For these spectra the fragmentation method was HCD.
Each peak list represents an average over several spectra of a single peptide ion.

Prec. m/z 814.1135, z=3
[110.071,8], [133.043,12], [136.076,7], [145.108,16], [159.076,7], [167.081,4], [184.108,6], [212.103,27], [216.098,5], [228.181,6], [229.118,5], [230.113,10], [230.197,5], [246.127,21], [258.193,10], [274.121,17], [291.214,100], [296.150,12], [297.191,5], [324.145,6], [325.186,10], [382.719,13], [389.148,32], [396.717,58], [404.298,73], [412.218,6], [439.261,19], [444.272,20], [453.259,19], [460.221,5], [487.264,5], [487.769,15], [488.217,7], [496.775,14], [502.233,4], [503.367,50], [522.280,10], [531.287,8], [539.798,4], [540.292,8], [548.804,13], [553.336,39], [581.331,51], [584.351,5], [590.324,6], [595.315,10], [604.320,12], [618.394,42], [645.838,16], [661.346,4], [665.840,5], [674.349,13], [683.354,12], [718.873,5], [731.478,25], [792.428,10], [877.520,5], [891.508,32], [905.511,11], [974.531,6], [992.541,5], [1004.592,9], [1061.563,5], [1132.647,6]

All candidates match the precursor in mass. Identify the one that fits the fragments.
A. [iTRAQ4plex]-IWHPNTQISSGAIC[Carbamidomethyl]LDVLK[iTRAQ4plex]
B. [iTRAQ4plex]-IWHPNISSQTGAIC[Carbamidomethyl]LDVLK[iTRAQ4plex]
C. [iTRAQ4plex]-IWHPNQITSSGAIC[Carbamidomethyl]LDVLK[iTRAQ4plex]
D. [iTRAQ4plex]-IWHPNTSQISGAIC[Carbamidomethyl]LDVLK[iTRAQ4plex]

Final answer: B, [iTRAQ4plex]-IWHPNISSQTGAIC[Carbamidomethyl]LDVLK[iTRAQ4plex]. Series b and y, matched ions: 15 for A, 21 for B, 15 for C and 15 for D.

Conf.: near certain, 99%
Ions assigned:
| m/z | ion |
|---|---|
| 291.214 | y1 |
| 404.298 | y2 |
| 396.717 | b5²⁺ |
| 581.331 | b3 |
| 503.367 | y3 |
| 618.394 | y4 |
| 553.336 | a3 |
| 389.148 | int(C[Carbamidomethyl]LD) |
| 891.508 | y6 |
| 212.103 | int(PN) |
| 731.478 | y5 |
| 246.127 | int(IC[Carbamidomethyl]-CO) |
| 444.272 | b2 |
| 453.259 | b6²⁺ |
| 274.121 | int(IC[Carbamidomethyl]) |
| 145.108 | tag ion |
| 645.838 | b10-H2O²⁺ |
| 487.769 | b7-H2O²⁺ |
| 496.775 | b7²⁺ |
| 674.349 | b11-H2O²⁺ |
| 133.043 | imm C(cam) |
| 683.354 | b11²⁺ |
| 604.320 | b9²⁺ |
| 296.150 | int(WH-CO) |
| 905.511 | b6 |
| 792.428 | b5 |
| 325.186 | int(PNI) |
| 258.193 | b1 |
| 595.315 | b9-H2O²⁺ |
| 230.113 | int(QT) |
| 1004.592 | y7 |
| 531.287 | b8-H2O²⁺ |
| 110.071 | imm H |
| 540.292 | b8²⁺ |
| 159.076 | int(TG) |
| 488.217 | int(C[Carbamidomethyl]LDV) |
| 412.218 | int(PNIS) |
| 324.145 | int(WH) |
| 184.108 | int(PN-CO) |
| 974.531 | b7-H2O |
| 1132.647 | y9 |
| 877.520 | a6 |
| 1061.563 | b8-H2O |
| 718.873 | b12²⁺ |
| 992.541 | b7 |
| 230.197 | a1 |
| 229.118 | int(LD) |
| 216.098 | int(SQ) |
| 502.233 | int(IC[Carbamidomethyl]LD) |